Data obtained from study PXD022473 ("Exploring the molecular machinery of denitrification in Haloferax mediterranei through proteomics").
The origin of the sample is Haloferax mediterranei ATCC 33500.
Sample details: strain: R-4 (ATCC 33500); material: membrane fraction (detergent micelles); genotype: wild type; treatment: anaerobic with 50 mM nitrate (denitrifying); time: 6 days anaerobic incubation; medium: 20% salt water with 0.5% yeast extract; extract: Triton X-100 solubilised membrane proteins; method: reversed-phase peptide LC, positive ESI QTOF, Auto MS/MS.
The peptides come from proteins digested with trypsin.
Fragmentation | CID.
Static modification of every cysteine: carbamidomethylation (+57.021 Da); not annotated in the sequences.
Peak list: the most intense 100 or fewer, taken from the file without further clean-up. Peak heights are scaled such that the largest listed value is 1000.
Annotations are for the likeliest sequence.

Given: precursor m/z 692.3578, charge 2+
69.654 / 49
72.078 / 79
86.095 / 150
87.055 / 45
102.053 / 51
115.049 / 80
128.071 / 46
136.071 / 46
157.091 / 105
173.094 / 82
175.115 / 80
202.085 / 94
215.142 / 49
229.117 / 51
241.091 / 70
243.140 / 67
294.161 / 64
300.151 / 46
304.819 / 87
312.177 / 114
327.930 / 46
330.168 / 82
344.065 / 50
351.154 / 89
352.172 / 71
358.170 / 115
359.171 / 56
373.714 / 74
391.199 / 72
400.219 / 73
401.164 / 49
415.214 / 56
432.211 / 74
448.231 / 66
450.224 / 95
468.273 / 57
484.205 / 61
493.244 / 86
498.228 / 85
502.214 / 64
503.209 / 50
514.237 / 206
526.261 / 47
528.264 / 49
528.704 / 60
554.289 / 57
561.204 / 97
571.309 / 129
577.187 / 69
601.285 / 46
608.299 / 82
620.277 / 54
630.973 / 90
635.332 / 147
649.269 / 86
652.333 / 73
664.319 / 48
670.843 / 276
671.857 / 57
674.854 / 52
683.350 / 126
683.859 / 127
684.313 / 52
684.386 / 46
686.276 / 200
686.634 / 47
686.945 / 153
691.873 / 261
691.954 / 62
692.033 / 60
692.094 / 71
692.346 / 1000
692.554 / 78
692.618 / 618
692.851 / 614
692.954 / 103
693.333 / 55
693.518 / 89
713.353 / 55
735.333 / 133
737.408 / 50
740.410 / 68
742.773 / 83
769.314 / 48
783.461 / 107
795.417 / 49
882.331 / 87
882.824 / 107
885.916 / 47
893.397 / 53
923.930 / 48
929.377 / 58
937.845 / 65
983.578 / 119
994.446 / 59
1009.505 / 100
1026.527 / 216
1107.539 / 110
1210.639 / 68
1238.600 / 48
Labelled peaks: none
First choice: no reliable match
Observed mass: 1382.701 Da